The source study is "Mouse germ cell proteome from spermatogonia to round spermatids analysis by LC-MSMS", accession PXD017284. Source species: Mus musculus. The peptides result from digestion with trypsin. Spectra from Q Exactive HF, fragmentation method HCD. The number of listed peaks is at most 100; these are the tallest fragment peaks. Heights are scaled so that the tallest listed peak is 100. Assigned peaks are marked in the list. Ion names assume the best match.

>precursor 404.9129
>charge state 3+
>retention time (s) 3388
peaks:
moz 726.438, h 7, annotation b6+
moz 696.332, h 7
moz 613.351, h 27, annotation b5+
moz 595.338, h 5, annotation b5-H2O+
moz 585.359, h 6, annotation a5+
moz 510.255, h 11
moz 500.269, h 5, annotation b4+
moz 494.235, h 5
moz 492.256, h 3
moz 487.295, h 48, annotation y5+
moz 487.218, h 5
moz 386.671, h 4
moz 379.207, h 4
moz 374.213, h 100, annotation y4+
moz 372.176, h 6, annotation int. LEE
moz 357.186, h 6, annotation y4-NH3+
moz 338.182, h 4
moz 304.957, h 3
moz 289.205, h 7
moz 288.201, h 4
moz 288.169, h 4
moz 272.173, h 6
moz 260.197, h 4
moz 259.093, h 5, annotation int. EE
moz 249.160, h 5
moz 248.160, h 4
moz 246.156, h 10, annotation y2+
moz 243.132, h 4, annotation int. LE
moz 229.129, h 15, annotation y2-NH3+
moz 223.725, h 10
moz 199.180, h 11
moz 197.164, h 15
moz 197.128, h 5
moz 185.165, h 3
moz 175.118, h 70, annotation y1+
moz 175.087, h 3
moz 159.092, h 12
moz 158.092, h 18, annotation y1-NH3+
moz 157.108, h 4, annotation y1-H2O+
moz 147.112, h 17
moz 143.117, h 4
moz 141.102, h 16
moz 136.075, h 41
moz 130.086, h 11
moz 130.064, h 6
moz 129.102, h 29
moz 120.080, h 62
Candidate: KLEELLLGAAR
Probability: 0.99
Formula: C54H97N15O16 | Calculated mass: 1211.7238 Da | Cleavages seen: 6 of 10 | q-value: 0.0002 | Protein's organism: Mus musculus | Neutral mass: 1211.717 Da